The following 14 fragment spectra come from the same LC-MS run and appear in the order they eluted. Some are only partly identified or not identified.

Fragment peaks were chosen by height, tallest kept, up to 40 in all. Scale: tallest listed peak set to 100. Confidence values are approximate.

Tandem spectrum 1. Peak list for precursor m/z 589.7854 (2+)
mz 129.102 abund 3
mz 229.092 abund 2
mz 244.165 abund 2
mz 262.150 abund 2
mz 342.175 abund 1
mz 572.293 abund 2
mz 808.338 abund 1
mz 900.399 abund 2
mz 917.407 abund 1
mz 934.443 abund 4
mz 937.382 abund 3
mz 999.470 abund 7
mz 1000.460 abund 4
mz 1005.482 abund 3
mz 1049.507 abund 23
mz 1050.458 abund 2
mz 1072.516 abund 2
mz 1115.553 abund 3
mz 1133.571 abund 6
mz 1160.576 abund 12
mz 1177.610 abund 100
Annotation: 262.15 -> y2; 808.34 -> y7; 937.38 -> y8; 1050.46 -> y9; 572.29 -> b5; 917.41 -> b8; 342.18 -> b6-H2O^2; 900.40 -> b8-NH3
Top hit: KIENSETDSR (confidence 0.90)
Molecular formula: C46H79N15O21
Mass error: -1.1 ppm
Precursor neutral mass: 1177.556 Da

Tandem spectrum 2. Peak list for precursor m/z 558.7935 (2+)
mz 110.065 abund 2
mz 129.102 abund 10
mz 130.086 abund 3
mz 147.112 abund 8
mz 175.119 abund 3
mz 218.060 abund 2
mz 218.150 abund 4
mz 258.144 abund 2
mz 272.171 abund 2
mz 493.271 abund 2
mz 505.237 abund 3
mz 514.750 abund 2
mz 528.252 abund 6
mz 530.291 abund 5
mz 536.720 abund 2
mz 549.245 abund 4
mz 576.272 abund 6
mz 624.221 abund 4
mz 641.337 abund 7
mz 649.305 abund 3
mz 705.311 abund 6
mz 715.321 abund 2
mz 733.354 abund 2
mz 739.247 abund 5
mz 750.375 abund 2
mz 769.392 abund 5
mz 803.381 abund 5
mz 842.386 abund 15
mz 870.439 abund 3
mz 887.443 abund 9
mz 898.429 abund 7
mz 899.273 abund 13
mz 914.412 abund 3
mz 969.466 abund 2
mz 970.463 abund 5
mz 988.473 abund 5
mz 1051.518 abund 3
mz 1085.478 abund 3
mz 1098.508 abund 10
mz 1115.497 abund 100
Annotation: 147.11 -> y1; 493.27 -> y4; 750.38 -> y6; 887.44 -> y7; 988.47 -> y8; 970.46 -> b8; 129.10 -> y1-H2O; 130.09 -> y1-NH3; 258.14 -> y2-NH3; 733.35 -> y6-NH3
Top hit: KTHQEAFQK (confidence 0.90)
Molecular formula: C49H77N15O15
Mass error: +0.1 ppm
Precursor neutral mass: 1115.572 Da

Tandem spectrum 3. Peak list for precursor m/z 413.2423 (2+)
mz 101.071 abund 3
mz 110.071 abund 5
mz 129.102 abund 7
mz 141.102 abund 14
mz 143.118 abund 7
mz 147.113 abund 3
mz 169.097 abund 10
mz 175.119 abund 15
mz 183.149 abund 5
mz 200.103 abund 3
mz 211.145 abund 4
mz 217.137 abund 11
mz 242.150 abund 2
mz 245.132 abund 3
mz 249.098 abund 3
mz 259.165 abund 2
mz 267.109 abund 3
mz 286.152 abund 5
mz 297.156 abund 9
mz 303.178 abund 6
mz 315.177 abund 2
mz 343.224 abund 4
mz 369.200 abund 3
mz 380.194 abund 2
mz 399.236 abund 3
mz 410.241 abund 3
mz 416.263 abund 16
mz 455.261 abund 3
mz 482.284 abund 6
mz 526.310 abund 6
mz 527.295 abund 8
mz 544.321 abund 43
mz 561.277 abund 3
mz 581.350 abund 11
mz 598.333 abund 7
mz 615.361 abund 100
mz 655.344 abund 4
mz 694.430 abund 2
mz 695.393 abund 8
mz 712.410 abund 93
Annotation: 175.12 -> y1; 369.20 -> y3; 482.28 -> y4; 581.35 -> y5; 694.43 -> y6; 245.13 -> b2; 217.14 -> a2; 110.07 -> imm(H)
Top hit: MIVLGHR (confidence 0.90)
Molecular formula: C36H64N12O8S
Mass error: +1.2 ppm
Precursor neutral mass: 824.470 Da
Looks chimeric with: LPAQLQR, charge 2, m/z 413.25; its peaks: 211.15 -> b2; 303.18 -> y2; 410.24 -> b4; 416.26 -> y3; 544.32 -> y4; 615.36 -> y5; 712.41 -> y6

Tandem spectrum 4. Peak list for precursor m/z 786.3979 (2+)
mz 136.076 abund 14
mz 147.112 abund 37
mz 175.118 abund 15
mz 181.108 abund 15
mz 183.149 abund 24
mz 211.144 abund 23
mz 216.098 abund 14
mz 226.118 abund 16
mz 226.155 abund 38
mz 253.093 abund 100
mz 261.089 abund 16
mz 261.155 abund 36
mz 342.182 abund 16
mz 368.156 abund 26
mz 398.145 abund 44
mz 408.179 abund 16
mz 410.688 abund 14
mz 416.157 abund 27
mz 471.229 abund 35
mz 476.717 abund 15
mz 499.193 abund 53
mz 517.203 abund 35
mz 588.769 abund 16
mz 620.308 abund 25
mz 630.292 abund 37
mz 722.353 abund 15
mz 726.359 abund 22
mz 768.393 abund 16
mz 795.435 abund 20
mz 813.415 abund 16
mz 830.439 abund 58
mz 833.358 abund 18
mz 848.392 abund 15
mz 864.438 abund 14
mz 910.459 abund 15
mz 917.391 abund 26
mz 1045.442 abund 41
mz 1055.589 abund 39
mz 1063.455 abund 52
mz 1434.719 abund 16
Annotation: 147.11 -> y1; 261.16 -> y2; 620.31 -> y5; 830.44 -> y7; 1055.59 -> y9; 1434.72 -> y12; 253.09 -> b2; 416.16 -> b3; 517.20 -> b4; 813.42 -> y7-NH3; 398.15 -> b3-H2O; 499.19 -> b4-H2O; 183.15 -> int. PI-CO; 211.14 -> int. PI; 226.16 -> int. PK; 261.09 -> int. ME; 342.18 -> int. PIM; 471.23 -> int. PIME; 136.08 -> imm(Y)
Top hit: HDYTPKPIMEVNK (confidence 0.99)
Molecular formula: C70H110N18O21S
Mass error: -0.1 ppm
Precursor neutral mass: 1570.781 Da

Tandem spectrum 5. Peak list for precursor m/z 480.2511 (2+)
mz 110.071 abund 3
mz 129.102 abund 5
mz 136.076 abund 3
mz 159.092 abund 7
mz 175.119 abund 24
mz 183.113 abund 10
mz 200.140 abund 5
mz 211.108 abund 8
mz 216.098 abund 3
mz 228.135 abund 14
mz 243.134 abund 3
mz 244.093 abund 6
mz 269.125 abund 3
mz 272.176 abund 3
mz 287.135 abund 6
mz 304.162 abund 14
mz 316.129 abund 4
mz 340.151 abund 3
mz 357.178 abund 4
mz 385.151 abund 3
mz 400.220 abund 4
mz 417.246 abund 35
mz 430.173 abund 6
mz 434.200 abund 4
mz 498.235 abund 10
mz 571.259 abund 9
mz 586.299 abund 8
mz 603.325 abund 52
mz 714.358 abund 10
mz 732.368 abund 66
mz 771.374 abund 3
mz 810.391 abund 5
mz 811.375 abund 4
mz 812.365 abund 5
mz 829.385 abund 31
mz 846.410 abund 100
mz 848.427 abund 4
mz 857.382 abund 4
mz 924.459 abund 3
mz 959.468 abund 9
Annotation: 175.12 -> y1; 304.16 -> y2; 417.25 -> y3; 603.33 -> y4; 732.37 -> y5; 846.41 -> y6; 228.14 -> b2; 357.18 -> b3; 287.14 -> y2-NH3; 400.22 -> y3-NH3; 586.30 -> y4-NH3; 714.36 -> y5-H2O; 829.39 -> y6-NH3; 211.11 -> b2-NH3; 340.15 -> b3-NH3; 200.14 -> a2; 216.10 -> int. NE-CO; 243.13 -> int. IE; 244.09 -> int. NE; 316.13 -> int. EW; 430.17 -> int. NEW; 159.09 -> imm(W)
Top hit: INEWIER (confidence 0.99)
Molecular formula: C43H66N12O13
Mass error: +0.4 ppm
Precursor neutral mass: 958.488 Da

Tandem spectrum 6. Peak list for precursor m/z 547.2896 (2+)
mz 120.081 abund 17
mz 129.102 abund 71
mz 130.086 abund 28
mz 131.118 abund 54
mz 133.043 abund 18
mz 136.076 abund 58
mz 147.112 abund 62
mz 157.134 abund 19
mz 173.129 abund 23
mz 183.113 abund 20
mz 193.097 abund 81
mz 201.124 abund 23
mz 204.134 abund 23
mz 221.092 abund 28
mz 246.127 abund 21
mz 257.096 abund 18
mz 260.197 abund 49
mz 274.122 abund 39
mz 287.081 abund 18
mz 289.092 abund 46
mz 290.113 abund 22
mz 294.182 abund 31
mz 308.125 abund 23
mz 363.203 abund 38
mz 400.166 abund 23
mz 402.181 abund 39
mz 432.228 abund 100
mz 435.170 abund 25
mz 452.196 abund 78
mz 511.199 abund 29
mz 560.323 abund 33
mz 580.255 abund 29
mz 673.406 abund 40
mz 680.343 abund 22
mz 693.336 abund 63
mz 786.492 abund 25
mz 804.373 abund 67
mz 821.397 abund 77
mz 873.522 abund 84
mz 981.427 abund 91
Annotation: 147.11 -> y1; 680.34 -> y5; 201.12 -> b2; 129.10 -> y1-H2O; 130.09 -> y1-NH3; 290.11 -> y2-NH3; 452.20 -> y3-H2O; 183.11 -> b2-H2O; 173.13 -> a2; 133.04 -> imm(C(cam)); 136.08 -> imm(Y)
Top hit: VTVNPLYC(+57.02)K (confidence 0.90)
Molecular formula: C49H80N12O14S
Mass error: +0.8 ppm
Precursor neutral mass: 1092.565 Da
Looks chimeric with: GYSLLKPMGK, charge 2, m/z 547.31; its peaks: 204.13 -> y2; 221.09 -> b2; 308.13 -> b3; 432.23 -> y4; 560.32 -> y5; 673.41 -> y6; 786.49 -> y7; 873.52 -> y8

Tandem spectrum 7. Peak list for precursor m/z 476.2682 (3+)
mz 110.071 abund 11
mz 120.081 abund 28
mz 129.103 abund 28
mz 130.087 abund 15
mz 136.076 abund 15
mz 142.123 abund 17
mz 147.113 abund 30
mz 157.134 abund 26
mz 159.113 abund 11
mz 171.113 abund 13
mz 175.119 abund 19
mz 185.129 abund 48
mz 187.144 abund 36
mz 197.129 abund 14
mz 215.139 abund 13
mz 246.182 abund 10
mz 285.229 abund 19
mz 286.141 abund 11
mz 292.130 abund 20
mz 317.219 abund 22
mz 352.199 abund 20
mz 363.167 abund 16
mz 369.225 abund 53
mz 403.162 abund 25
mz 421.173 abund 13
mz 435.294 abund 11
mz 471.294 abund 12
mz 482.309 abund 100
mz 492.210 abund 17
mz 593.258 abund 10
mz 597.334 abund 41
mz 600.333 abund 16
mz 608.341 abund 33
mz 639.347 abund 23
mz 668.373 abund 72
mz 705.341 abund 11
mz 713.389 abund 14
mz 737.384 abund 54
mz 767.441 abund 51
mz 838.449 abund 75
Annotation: 147.11 -> y1; 639.35 -> b6; 129.10 -> y1-H2O; 130.09 -> y1-NH3
Top hit: KPDVQALQDIATK (confidence 0.60) / other (confidence 0.40)
Precursor neutral mass: 1425.783 Da

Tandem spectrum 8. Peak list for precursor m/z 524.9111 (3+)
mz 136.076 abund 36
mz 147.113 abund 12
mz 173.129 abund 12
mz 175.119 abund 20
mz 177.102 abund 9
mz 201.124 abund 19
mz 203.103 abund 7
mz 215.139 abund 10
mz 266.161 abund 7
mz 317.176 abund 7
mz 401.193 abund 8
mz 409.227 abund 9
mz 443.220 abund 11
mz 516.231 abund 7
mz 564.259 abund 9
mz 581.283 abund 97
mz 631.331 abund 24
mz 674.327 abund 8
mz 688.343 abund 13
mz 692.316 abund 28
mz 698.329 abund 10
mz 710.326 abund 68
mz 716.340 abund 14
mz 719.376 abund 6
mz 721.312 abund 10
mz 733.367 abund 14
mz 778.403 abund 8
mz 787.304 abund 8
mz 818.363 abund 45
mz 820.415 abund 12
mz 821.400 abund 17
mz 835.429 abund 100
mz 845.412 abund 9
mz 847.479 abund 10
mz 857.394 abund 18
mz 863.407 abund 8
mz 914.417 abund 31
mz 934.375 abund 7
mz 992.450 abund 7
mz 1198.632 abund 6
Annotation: 175.12 -> y1; 581.28 -> y4; 710.33 -> y5; 857.39 -> y6; 914.42 -> y7; 266.16 -> b2; 716.34 -> b6; 863.41 -> b7; 992.45 -> b8; 401.19 -> y3-NH3; 564.26 -> y4-NH3; 692.32 -> y5-H2O; 698.33 -> b6-H2O; 688.34 -> a6; 136.08 -> imm(Y)
Top hit: HKETYGFEYGWR (confidence 0.99)
Molecular formula: C74H97N19O20
Mass error: -2.7 ppm
Precursor neutral mass: 1571.711 Da

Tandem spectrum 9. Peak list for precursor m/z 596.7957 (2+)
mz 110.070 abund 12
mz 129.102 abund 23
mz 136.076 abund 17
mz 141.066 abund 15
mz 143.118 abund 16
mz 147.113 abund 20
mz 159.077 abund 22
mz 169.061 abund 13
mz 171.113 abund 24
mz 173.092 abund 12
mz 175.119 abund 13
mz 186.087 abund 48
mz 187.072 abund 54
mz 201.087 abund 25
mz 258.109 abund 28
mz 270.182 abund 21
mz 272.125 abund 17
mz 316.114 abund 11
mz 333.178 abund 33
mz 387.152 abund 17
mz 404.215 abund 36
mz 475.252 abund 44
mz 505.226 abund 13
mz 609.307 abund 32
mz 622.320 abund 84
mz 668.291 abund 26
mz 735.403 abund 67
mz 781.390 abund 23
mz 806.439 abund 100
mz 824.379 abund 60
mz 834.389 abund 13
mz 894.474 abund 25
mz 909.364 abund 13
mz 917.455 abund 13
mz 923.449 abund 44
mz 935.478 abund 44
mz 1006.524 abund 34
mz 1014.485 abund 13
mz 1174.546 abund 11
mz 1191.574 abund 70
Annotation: 147.11 -> y1; 333.18 -> y3; 404.22 -> y4; 475.25 -> y5; 622.32 -> y6; 735.40 -> y7; 806.44 -> y8; 935.48 -> y9; 1006.52 -> y10; 187.07 -> b2; 258.11 -> b3; 387.15 -> b4; 129.10 -> y1-H2O; 169.06 -> b2-H2O; 159.08 -> a2; 173.09 -> int. AE-CO; 201.09 -> int. AE; 272.13 -> int. AEA; 316.11 -> int. DAE
Top hit: ADAEALFAAGEK (confidence 0.99)
Molecular formula: C52H81N13O19
Mass error: -0.3 ppm
Precursor neutral mass: 1191.577 Da
Looks chimeric with: GLVVGVYDQDK, charge 2, m/z 596.81; its peaks: 171.11 -> b2; 270.18 -> b3; 505.23 -> y4; 668.29 -> y5; 824.38 -> y7; 923.45 -> y8

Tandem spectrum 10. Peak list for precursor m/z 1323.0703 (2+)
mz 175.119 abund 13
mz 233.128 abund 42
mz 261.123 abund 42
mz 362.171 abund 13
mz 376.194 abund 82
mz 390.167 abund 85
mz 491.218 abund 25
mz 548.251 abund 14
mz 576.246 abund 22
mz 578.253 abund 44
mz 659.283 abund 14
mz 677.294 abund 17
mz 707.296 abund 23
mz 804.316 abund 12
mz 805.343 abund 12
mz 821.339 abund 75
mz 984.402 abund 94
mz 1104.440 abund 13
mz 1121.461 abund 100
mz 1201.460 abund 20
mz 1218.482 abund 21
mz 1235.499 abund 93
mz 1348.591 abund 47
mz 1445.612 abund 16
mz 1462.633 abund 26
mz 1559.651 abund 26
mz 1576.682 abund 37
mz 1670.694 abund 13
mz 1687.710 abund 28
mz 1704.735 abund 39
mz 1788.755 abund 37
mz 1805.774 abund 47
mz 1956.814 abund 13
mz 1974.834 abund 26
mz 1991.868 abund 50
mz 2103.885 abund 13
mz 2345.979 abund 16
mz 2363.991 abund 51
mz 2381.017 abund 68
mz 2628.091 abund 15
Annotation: 175.12 -> y1; 376.19 -> y3; 491.22 -> y4; 578.25 -> y5; 707.30 -> y6; 821.34 -> y7; 984.40 -> y8; 1121.46 -> y9; 1235.50 -> y10; 1348.59 -> y11; 1462.63 -> y12; 1576.68 -> y13; 1704.74 -> y14; 1805.77 -> y15; 1991.87 -> y16; 2381.02 -> y19; 362.17 -> b3; 804.32 -> y7-NH3; 1104.44 -> y9-NH3; 1218.48 -> y10-NH3; 1445.61 -> y12-NH3; 1559.65 -> y13-NH3; 1687.71 -> y14-NH3; 1788.76 -> y15-NH3; 1974.83 -> y16-NH3; 2103.89 -> y17-NH3; 2363.99 -> y19-NH3; 233.13 -> int. PY-CO; 261.12 -> int. PY; 390.17 -> int. PYE; 576.25 -> int. PYEW; 677.29 -> int. PYEWT
Top hit: YTPYEWTQNNLNHYNESDSNR (confidence 0.99)
Molecular formula: C114H157N33O41
Mass error: +1.7 ppm
Precursor neutral mass: 2644.126 Da

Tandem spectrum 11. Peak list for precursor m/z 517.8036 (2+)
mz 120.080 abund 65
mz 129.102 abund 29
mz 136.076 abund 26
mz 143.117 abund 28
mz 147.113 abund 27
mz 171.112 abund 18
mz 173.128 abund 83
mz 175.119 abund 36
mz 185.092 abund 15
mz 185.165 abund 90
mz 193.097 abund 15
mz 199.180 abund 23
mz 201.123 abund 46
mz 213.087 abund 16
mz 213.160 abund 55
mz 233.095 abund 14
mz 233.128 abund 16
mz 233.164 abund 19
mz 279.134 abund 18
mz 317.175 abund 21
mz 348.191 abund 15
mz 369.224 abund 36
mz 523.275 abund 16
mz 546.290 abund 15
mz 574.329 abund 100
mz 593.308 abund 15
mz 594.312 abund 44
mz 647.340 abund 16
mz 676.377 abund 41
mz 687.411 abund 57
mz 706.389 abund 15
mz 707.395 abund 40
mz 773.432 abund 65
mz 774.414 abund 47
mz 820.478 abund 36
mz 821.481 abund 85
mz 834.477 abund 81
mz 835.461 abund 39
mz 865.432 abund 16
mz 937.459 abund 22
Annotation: 175.12 -> y1; 574.33 -> y5; 687.41 -> y6; 834.48 -> y7; 201.12 -> b2; 348.19 -> b3; 173.13 -> a2; 120.08 -> imm(F)
Top hit: SIFISLQAR (confidence 0.98)
Molecular formula: C47H79N13O13
Mass error: +0.6 ppm
Precursor neutral mass: 1033.593 Da

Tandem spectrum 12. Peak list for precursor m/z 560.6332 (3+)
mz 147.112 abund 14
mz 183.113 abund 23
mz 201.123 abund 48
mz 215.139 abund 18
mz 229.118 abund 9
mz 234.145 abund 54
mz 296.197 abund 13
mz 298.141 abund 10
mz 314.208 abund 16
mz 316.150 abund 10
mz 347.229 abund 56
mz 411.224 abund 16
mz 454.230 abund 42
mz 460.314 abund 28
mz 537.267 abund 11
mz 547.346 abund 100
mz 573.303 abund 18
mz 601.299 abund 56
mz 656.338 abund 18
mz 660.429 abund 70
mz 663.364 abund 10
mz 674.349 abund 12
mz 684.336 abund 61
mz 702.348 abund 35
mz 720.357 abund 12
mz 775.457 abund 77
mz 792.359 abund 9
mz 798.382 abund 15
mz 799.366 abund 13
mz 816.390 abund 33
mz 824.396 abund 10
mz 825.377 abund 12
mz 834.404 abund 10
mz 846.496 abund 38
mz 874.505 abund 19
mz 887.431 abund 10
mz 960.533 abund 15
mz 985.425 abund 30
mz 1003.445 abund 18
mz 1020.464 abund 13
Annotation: 147.11 -> y1; 234.15 -> y2; 347.23 -> y3; 460.31 -> y4; 547.35 -> y5; 660.43 -> y6; 775.46 -> y7; 846.50 -> y8; 960.53 -> y9; 229.12 -> b2; 720.36 -> b6; 834.40 -> b7; 1020.46 -> b9; 454.23 -> b4-H2O; 601.30 -> b5-H2O; 702.35 -> b6-H2O; 816.39 -> b7-H2O; 887.43 -> b8-H2O; 1003.45 -> b9-NH3; 201.12 -> a2; 296.20 -> int. LSI-H2O; 298.14 -> int. DLS-H2O; 314.21 -> int. LSI; 316.15 -> int. DLS
Top hit: EVKDFTNADLSILSK (confidence 0.99)
Molecular formula: C74H122N18O26
Mass error: +0.0 ppm
Precursor neutral mass: 1678.878 Da

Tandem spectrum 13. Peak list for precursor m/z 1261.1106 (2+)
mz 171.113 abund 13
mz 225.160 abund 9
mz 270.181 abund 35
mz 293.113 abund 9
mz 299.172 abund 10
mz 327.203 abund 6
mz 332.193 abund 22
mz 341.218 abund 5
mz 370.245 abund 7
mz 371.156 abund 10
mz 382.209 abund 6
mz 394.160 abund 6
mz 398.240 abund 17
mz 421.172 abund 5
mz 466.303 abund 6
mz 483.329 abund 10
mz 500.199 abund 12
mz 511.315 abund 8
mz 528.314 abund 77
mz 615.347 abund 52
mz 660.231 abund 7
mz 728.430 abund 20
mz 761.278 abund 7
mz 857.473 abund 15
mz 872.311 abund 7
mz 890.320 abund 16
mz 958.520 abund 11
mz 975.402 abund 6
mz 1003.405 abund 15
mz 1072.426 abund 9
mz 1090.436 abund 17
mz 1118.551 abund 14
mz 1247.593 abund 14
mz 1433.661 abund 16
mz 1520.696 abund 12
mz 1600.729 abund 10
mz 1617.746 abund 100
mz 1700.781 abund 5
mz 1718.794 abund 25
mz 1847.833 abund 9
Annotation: 332.19 -> y3; 528.31 -> y5; 615.35 -> y6; 728.43 -> y7; 857.47 -> y8; 958.52 -> y9; 1118.55 -> y10; 1247.59 -> y11; 1433.66 -> y13; 1520.70 -> y14; 1617.75 -> y15; 1718.79 -> y16; 1847.83 -> y17; 171.11 -> b2; 270.18 -> b3; 1600.73 -> y15-NH3; 1700.78 -> y16-H2O; 293.11 -> int. YE; 341.22 -> int. VIGA; 371.16 -> int. PSGE; 382.21 -> int. PVGQ; 394.16 -> int. YET; 421.17 -> int. GAYE; 500.20 -> int. PSGEE; 660.23 -> int. PSGEEC(+57.02)
Top hit: GLVIGAYETPSGEEC(+57.02)TELSPVGQK (confidence 0.99)
Molecular formula: C108H173N27O40S
Mass error: +0.5 ppm
Precursor neutral mass: 2520.207 Da

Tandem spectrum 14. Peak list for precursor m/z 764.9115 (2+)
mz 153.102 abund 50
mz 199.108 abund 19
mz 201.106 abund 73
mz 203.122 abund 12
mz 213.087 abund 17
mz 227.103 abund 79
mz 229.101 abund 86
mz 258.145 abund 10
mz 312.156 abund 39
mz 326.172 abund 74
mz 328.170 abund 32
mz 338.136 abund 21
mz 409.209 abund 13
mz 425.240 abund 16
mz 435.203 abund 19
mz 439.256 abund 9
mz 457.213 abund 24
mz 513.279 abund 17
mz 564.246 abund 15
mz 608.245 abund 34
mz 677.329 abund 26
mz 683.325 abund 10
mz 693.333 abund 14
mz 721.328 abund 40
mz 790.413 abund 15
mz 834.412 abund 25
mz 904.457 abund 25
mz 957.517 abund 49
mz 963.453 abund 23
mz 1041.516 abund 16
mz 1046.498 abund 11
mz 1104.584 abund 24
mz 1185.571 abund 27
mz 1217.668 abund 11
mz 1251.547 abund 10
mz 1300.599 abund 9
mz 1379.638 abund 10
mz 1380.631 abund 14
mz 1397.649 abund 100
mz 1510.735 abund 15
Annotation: 513.28 -> y4; 957.52 -> y8; 1104.58 -> y9; 1217.67 -> y10; 213.09 -> b2; 312.16 -> b3; 425.24 -> b4; 258.15 -> y2-NH3
Top hit: DPVLFPSFIHTQK (confidence 0.90)
Molecular formula: C73H109N17O19
Mass error: -0.1 ppm
Precursor neutral mass: 1527.808 Da

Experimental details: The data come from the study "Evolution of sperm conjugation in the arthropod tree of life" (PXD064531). Sample conditions: organism: Cuerna striata; material: spermatostyles (pooled from several males); extract: SDS-PAGE gel slice, in-gel tryptic digest; fraction: gel slice 3. Proteins were proteolysed with trypsin. The peptides were measured on Orbitrap Fusion Lumos.